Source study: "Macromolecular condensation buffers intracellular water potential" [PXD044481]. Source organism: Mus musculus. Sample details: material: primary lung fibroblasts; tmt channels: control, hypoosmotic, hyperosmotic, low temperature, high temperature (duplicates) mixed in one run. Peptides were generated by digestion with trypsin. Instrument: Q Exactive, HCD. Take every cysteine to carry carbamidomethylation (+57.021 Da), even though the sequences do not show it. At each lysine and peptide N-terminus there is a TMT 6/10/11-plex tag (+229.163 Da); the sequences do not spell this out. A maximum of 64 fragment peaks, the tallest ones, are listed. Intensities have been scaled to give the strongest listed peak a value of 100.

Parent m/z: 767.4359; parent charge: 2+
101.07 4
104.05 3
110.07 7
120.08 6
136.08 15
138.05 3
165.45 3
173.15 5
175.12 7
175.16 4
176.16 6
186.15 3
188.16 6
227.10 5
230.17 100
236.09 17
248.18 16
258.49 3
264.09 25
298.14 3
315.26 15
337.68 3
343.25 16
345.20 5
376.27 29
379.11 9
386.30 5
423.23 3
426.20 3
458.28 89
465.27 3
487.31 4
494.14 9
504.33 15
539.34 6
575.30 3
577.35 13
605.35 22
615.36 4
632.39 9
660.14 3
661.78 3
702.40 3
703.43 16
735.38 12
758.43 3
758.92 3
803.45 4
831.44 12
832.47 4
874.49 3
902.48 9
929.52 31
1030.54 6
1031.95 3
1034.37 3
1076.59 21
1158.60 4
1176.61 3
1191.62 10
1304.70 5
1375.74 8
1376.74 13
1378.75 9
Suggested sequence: LDFPEAQQK (confidence 99%)
PTMs: only the fixed ones
Residues whose order the peaks leave open: none
Peak annotations: 376.27 is y1, 504.33 is y2, 632.39 is y3, 703.43 is y4, 832.47 is y5, 929.52 is y6, 1076.59 is y7, 1191.62 is y8, 343.25 is b1, 458.28 is b2, 605.35 is b3, 702.40 is b4, 831.44 is b5, 902.48 is b6, 1030.54 is b7, 1158.60 is b8, 487.31 is y2-17, 615.36 is y3-17, 315.26 is a1, 577.35 is a3, 803.45 is a5, 874.49 is a6, 758.43 is precursor-18(2+), 758.92 is precursor-17(2+), 227.10 is PE internal, 298.14 is PEA internal, 426.20 is PEAQ internal, 101.07 is Imm-Q, 120.08 is Imm-F, 230.17 is intact tag